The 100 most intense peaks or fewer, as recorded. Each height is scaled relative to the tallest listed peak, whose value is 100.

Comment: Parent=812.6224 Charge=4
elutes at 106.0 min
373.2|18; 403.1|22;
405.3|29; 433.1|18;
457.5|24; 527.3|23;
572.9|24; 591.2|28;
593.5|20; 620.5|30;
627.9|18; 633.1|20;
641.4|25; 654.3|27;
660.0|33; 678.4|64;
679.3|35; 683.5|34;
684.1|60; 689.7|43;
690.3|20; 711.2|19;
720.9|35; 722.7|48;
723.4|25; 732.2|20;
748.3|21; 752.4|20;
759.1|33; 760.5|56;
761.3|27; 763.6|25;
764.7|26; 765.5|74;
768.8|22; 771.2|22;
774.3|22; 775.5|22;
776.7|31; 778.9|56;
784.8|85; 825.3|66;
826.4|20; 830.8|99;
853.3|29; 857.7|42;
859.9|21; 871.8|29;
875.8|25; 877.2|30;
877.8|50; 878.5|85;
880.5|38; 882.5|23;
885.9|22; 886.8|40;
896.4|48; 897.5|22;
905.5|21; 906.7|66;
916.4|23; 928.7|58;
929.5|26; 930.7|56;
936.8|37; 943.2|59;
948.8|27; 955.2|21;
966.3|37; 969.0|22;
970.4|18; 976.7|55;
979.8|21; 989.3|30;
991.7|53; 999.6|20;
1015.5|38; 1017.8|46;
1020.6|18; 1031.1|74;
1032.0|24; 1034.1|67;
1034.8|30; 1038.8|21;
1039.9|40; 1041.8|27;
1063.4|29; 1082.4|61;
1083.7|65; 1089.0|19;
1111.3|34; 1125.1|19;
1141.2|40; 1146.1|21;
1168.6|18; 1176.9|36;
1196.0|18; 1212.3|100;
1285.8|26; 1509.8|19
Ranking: not identified

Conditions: organism=Homo sapiens. Digest: trypsin. The instrument in this experiment was LTQ Orbitrap Elite; ions were fragmented by CID. Fragment m/z values are accurate only to about 0.5.